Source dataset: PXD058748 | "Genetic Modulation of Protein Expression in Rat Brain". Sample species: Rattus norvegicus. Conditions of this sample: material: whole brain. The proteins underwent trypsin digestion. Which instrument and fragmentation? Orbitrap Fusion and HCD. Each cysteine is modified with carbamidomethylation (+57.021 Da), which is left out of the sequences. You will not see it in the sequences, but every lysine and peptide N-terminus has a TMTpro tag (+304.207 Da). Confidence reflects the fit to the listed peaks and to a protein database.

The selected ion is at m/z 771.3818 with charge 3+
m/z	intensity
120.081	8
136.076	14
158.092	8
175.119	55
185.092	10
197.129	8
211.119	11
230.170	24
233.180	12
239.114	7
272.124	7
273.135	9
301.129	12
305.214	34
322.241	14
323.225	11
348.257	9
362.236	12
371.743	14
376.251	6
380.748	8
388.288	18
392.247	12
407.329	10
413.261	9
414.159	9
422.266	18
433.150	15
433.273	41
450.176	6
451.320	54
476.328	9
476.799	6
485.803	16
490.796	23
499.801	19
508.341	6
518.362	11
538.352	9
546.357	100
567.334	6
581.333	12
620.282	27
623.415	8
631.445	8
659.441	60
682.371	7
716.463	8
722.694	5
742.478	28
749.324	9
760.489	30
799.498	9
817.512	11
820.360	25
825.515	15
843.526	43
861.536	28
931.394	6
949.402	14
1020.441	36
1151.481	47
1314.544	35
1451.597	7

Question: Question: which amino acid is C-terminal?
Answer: Residue: arginine (R).

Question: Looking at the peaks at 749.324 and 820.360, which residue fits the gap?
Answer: It works out to 71.036, which fits alanine (A) (residue mass 71.037).

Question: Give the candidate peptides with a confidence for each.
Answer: GALLTTHYMAEAEAVCDR, secure

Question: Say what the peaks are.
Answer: 136.076: imm Y, 158.092: y1-NH3+, 175.119: y1+, 211.119: internal-TH-CO, 239.114: internal-TH, 272.124: internal-AEA, 273.135: internal-HY-CO, 301.129: internal-HY, 305.214: tag ion, 362.236: b1+, 433.150: y3-NH3+, 433.273: b2+, 450.176: y3+, 490.796: b7-H2O++, 499.801: b7++, 518.362: a3+, 546.357: b3+, 581.333: b8++, 620.282: y5+, 631.445: a4+, 659.441: b4+, 682.371: b10++, 742.478: b5-H2O+, 749.324: y6+, 760.489: b5+, 820.360: y7+, 843.526: b6-H2O+, 861.536: b6+, 931.394: y8-H2O+, 949.402: y8+, 1020.441: y9+, 1151.481: y10+, 1314.544: y11+, 1451.597: y12+

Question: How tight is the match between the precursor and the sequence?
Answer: Taking 771.3827 as the calculated m/z, the error equals -1.1 ppm.

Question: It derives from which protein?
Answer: ATP binding cassette subfamily A member 9 (Abca9, A0A0G2K3S4), residues 1502 to 1519; the same sequence is also encoded elsewhere (other genes: 2).

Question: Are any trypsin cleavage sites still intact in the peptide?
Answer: No missed cleavages.

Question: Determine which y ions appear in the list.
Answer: y1, y3, y5, y6, y7, y8, y9, y10, y11 and y12.